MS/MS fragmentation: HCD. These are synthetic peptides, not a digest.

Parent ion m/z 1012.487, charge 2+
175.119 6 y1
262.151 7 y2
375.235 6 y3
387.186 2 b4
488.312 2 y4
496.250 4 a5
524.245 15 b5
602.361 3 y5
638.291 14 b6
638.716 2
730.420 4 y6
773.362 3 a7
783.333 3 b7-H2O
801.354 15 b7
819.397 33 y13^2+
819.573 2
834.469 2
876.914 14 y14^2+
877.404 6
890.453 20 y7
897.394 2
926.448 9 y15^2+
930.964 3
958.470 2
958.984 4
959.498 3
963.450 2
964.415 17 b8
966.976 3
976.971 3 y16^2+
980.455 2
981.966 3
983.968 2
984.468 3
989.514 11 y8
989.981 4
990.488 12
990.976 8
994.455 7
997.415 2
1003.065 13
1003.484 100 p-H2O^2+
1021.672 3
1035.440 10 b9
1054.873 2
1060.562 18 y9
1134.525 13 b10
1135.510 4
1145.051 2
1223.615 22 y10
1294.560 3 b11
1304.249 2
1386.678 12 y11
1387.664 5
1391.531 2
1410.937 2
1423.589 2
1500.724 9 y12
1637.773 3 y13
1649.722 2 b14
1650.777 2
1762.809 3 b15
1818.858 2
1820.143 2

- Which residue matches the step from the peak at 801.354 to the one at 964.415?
  The spacing of 163.061 matches tyrosine (Y), whose residue mass is 163.063.

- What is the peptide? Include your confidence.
  - ATVDHNYYAVC[Carbamidomethyl]QNLLSR 0.99

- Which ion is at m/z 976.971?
  The ion observed at m/z 976.971 is y16^2+. It represents the last 16 residues (TVDHNYYAVCQNLLSR), charge 2+.

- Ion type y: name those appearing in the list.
  y1, y2, y3, y4, y5, y6, y7, y8, y9, y10, y11, y12, y13, y14, y15 and y16.

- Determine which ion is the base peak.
  Ion: p-H2O^2+. m/z: 1003.484. Corresponds to the whole peptide after loss of water.